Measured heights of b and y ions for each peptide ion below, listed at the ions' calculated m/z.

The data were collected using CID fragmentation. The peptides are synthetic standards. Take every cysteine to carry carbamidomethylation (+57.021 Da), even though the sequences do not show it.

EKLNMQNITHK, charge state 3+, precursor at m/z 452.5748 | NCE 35
1) 142.59 3 = y2^2
2) 147.11 115 = y1
3) 186.12 17 = b3^2
4) 193.11 37 = y3^2
5) 243.14 48 = b4^2
6) 249.66 104 = y4^2
7) 258.14 28 = b2
8) 284.17 265 = y2
9) 306.68 243 = y5^2
10) 370.71 171 = y6^2
11) 371.23 126 = b3
12) 372.69 84 = b6^2
13) 385.22 999 = y3
14) 429.71 239 = b7^2
15) 436.23 406 = y7^2
16) 485.27 80 = b4
17) 486.25 77 = b8^2
18) 493.25 443 = y8^2
19) 498.30 374 = y4
20) 549.79 990 = y9^2
21) 605.31 443 = b10^2
22) 612.35 942 = y5
23) 613.84 432 = y10^2
24) 616.31 138 = b5
25) 740.40 103 = y6
26) 744.37 32 = b6
27) 858.41 46 = b7
28) 871.45 13 = y7
29) 971.50 3 = b8
30) 1072.55 4 = b9

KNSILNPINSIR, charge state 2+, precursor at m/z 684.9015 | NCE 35
1) 243.15 75 = b2
2) 288.20 21 = y2
3) 330.18 26 = b3
4) 350.21 14 = y6^2
5) 375.24 75 = y3
6) 384.22 6 = b7^2
7) 407.23 20 = y7^2
8) 443.26 58 = b4
9) 489.28 120 = y4
10) 520.32 34 = y9^2
11) 541.30 16 = b10^2
12) 556.35 152 = b5
13) 602.36 54 = y5
14) 620.85 71 = y11^2
15) 670.39 172 = b6
16) 699.41 999 = y6
17) 767.44 20 = b7
18) 813.46 740 = y7
19) 880.53 66 = b8
20) 926.54 673 = y8
21) 994.57 31 = b9
22) 1039.63 141 = y9
23) 1081.60 25 = b10
24) 1126.66 296 = y10
25) 1194.68 56 = b11
26) 1240.70 318 = y11

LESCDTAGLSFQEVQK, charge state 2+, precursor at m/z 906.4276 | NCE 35
1) 275.17 18 = y2
2) 330.17 13 = b3
3) 374.24 35 = y3
4) 490.20 13 = b4
5) 503.28 100 = y4
6) 518.28 3 = y9^2
7) 604.32 5 = y11^2
8) 605.22 68 = b5
9) 631.34 107 = y5
10) 706.27 55 = b6
11) 741.85 56 = y13^2
12) 777.31 164 = b7
13) 778.41 274 = y6
14) 785.36 259 = y14^2
15) 834.33 70 = b8
16) 849.89 30 = y15^2
17) 865.44 999 = y7
18) 947.41 247 = b9
19) 978.53 127 = y8
20) 1034.45 68 = b10
21) 1035.55 687 = y9
22) 1106.58 228 = y10
23) 1181.51 29 = b11
24) 1207.63 182 = y11
25) 1309.57 62 = b12
26) 1322.66 97 = y12
27) 1438.62 83 = b13
28) 1482.69 18 = y13
29) 1537.68 80 = b14
30) 1569.72 33 = y14
31) 1665.74 68 = b15

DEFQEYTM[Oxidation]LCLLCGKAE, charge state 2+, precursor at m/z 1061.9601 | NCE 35
1) 347.19 62 = y3
2) 392.15 54 = b3
3) 404.21 327 = y4
4) 520.20 82 = b4
5) 532.27 13 = y9^2
6) 564.24 973 = y5
7) 649.25 259 = b5
8) 656.31 42 = y11^2
9) 677.33 628 = y6
10) 790.41 474 = y7
11) 802.36 86 = y13^2
12) 812.31 314 = b6
13) 866.39 353 = y14^2
14) 913.36 243 = b7
15) 939.93 544 = y15^2
16) 950.44 917 = y8
17) 952.91 129 = b15^2
18) 988.43 999 = b16^2
19) 1004.45 148 = y16^2
20) 1063.53 19 = y9
21) 1173.48 579 = b9
22) 1210.56 350 = y10
23) 1311.61 808 = y11
24) 1333.51 316 = b10
25) 1446.59 494 = b11
26) 1474.67 491 = y12
27) 1559.68 926 = b12
28) 1603.72 315 = y13
29) 1719.71 746 = b13
30) 1731.78 38 = y14
31) 1776.73 77 = b14
32) 1878.84 4 = y15
33) 1904.82 11 = b15
34) 1975.86 2 = b16

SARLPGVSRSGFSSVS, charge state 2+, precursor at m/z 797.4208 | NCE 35
1) 292.15 12 = y3
2) 315.18 325 = b3
3) 379.18 19 = y4
4) 428.26 152 = b4
5) 457.22 15 = y9^2
6) 462.77 122 = b9^2
7) 506.29 36 = b10^2
8) 525.31 23 = b5
9) 526.25 65 = y5
10) 534.80 40 = b11^2
11) 535.27 44 = y11^2
12) 582.34 79 = b6
13) 583.27 67 = y6
14) 583.79 67 = y12^2
15) 608.33 70 = b12^2
16) 640.34 46 = y13^2
17) 651.85 102 = b13^2
18) 670.30 44 = y7
19) 681.40 360 = b7
20) 695.37 554 = b14^2
21) 718.39 158 = y14^2
22) 744.90 714 = b15^2
23) 753.90 603 = y15^2
24) 768.44 335 = b8
25) 826.41 39 = y8
26) 913.44 135 = y9
27) 924.54 26 = b9
28) 1011.57 18 = b10
29) 1012.51 34 = y10
30) 1069.53 102 = y11
31) 1166.58 999 = y12
32) 1215.66 12 = b12
33) 1279.66 372 = y13
34) 1302.69 5 = b13
35) 1389.72 9 = b14
36) 1435.77 3 = y14

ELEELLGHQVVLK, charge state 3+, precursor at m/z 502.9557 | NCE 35
1) 147.11 6 = y1
2) 229.67 1 = y4^2
3) 243.13 11 = b2
4) 260.20 26 = y2
5) 293.70 5 = y5^2
6) 359.27 38 = y3
7) 362.23 45 = y6^2
8) 372.18 22 = b3
9) 390.74 866 = y7^2
10) 447.28 999 = y8^2
11) 458.33 16 = y4
12) 461.24 10 = b8^2
13) 503.82 14 = y9^2
14) 525.27 4 = b9^2
15) 568.35 262 = y10^2
16) 574.80 7 = b10^2
17) 586.39 22 = y5
18) 614.30 32 = b5
19) 624.34 56 = b11^2
20) 632.87 289 = y11^2
21) 680.88 31 = b12^2
22) 689.41 5 = y12^2
23) 723.45 3 = y6
24) 727.39 2 = b6
25) 780.47 42 = y7
26) 784.41 1 = b7
27) 893.56 2 = y8
28) 921.47 1 = b8
29) 1006.64 1 = y9
30) 1049.53 1 = b9

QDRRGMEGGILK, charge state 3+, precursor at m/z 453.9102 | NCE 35
1) 147.11 87 = y1
2) 187.14 25 = y3^2
3) 244.09 102 = b2
4) 244.17 102 = y5^2
5) 260.20 31 = y2
6) 278.65 21 = b4^2
7) 307.16 35 = b5^2
8) 373.28 635 = y3
9) 374.21 52 = y7^2
10) 400.19 39 = b3
11) 402.72 46 = y8^2
12) 430.30 41 = y4
13) 437.20 245 = b7^2
14) 480.77 27 = y9^2
15) 494.22 139 = b9^2
16) 550.77 432 = b10^2
17) 556.30 78 = b4
18) 558.82 284 = y10^2
19) 607.31 999 = b11^2
20) 613.32 41 = b5
21) 616.33 210 = y11^2
22) 616.37 210 = y6
23) 744.36 17 = b6
24) 747.41 60 = y7
25) 804.43 11 = y8
26) 987.44 2 = b9
27) 1100.53 3 = b10

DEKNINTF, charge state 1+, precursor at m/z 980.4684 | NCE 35
1) 373.17 173 = b3
2) 381.18 106 = y3
3) 487.21 328 = b4
4) 494.26 13 = y4
5) 600.30 999 = b5
6) 608.30 108 = y5
7) 714.34 252 = b6
8) 736.40 414 = y6
9) 815.39 564 = b7
10) 865.44 817 = y7

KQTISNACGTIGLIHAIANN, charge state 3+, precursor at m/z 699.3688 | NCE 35
1) 236.15 1 = b4^2
2) 247.10 25 = y2
3) 257.16 2 = b2
4) 318.14 145 = y3
5) 320.16 3 = y6^2
6) 358.21 5 = b3
7) 372.21 3 = b7^2
8) 431.22 13 = y4
9) 433.25 5 = y8^2
10) 452.22 6 = b8^2
11) 471.29 10 = b4
12) 480.73 15 = b9^2
13) 502.26 10 = y5
14) 518.30 12 = y10^2
15) 531.26 21 = b10^2
16) 558.32 7 = b5
17) 587.80 48 = b11^2
18) 597.34 14 = y12^2
19) 616.31 30 = b12^2
20) 639.32 19 = y6
21) 672.37 32 = b6
22) 672.85 36 = b13^2
23) 677.35 32 = y13^2
24) 729.39 28 = b14^2
25) 743.40 11 = b7
26) 752.40 23 = y7
27) 769.89 20 = y15^2
28) 797.92 45 = b15^2
29) 813.41 21 = y16^2
30) 833.44 60 = b16^2
31) 865.49 23 = y8
32) 869.95 27 = y17^2
33) 889.98 999 = b17^2
34) 903.44 12 = b8
35) 920.47 12 = y18^2
36) 922.51 72 = y9
37) 925.50 516 = b18^2
38) 960.46 22 = b9
39) 982.52 419 = b19^2
40) 984.50 53 = y19^2
41) 1035.59 6 = y10
42) 1061.50 11 = b10
43) 1136.64 4 = y11
44) 1174.59 6 = b11
45) 1193.66 2 = y12
46) 1231.61 3 = b12
47) 1344.69 1 = b13
48) 1353.69 1 = y13
49) 1457.78 1 = b14
50) 1594.84 1 = b15

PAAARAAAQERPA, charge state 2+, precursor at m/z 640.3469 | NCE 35
1) 187.11 28 = y2
2) 240.13 41 = b3
3) 305.18 3 = b7^2
4) 311.17 32 = b4
5) 336.18 3 = y6^2
6) 340.70 3 = b8^2
7) 343.21 102 = y3
8) 404.72 20 = b9^2
9) 407.21 4 = y8^2
10) 467.27 85 = b5
11) 469.25 31 = b10^2
12) 472.25 29 = y4
13) 485.26 28 = y9^2
14) 520.78 18 = y10^2
15) 547.30 999 = b11^2
16) 556.30 98 = y11^2
17) 591.82 37 = y12^2
18) 595.82 89 = b12^2
19) 600.31 50 = y5
20) 609.35 66 = b7
21) 671.35 91 = y6
22) 680.38 73 = b8
23) 742.38 125 = y7
24) 808.44 105 = b9
25) 813.42 266 = y8
26) 937.48 259 = b10
27) 969.52 3 = y9
28) 1040.56 2 = y10
29) 1093.59 7 = b11
30) 1111.60 1 = y11
31) 1182.63 1 = y12

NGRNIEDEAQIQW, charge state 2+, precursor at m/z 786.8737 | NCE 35
1) 328.17 25 = b3
2) 333.16 219 = y2
3) 400.19 9 = b7^2
4) 442.22 52 = b4
5) 446.24 123 = y3
6) 464.71 34 = b8^2
7) 500.23 98 = b9^2
8) 555.30 254 = b5
9) 564.26 755 = b10^2
10) 574.30 119 = y4
11) 620.80 901 = b11^2
12) 645.34 112 = y5
13) 684.83 995 = b12^2
14) 701.34 59 = y11^2
15) 729.85 44 = y12^2
16) 774.38 78 = y6
17) 799.37 153 = b7
18) 889.41 99 = y7
19) 928.41 288 = b8
20) 999.45 360 = b9
21) 1018.45 70 = y8
22) 1127.51 618 = b10
23) 1131.53 15 = y9
24) 1240.59 999 = b11
25) 1245.57 24 = y10
26) 1368.65 48 = b12
27) 1401.68 3 = y11
28) 1458.70 1 = y12

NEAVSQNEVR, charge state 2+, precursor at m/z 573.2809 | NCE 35
1) 175.12 27 = y1
2) 244.09 234 = b2
3) 274.19 54 = y2
4) 315.13 469 = b3
5) 403.23 34 = y3
6) 414.20 430 = b4
7) 416.22 5 = y7^2
8) 451.74 23 = y8^2
9) 501.23 43 = b5
10) 516.26 19 = y9^2
11) 517.27 91 = y4
12) 629.29 34 = b6
13) 645.33 82 = y5
14) 732.36 999 = y6
15) 743.33 14 = b7
16) 831.43 341 = y7
17) 872.37 33 = b8
18) 902.47 350 = y8
19) 971.44 45 = b9

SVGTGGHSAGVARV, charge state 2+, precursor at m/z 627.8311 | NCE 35
1) 187.11 11 = b2
2) 244.13 6 = b3
3) 274.19 20 = y2
4) 330.20 1 = y7^2
5) 342.16 3 = b8^2
6) 345.18 114 = b4
7) 345.22 114 = y3
8) 377.68 2 = b9^2
9) 398.72 49 = y8^2
10) 402.20 10 = b5
11) 406.19 8 = b10^2
12) 427.24 27 = y9^2
13) 444.29 27 = y4
14) 455.72 86 = b11^2
15) 455.75 86 = y10^2
16) 459.22 1 = b6
17) 491.24 3 = b12^2
18) 501.31 158 = y5
19) 506.27 111 = y11^2
20) 534.78 999 = y12^2
21) 569.29 260 = b13^2
22) 572.35 155 = y6
23) 584.32 62 = y13^2
24) 596.28 130 = b7
25) 659.38 333 = y7
26) 683.31 59 = b8
27) 754.35 68 = b9
28) 796.44 123 = y8
29) 811.37 22 = b10
30) 853.46 126 = y9
31) 910.44 294 = b11
32) 910.49 294 = y10
33) 981.47 37 = b12
34) 1011.53 22 = y11
35) 1068.55 139 = y12
36) 1167.62 1 = y13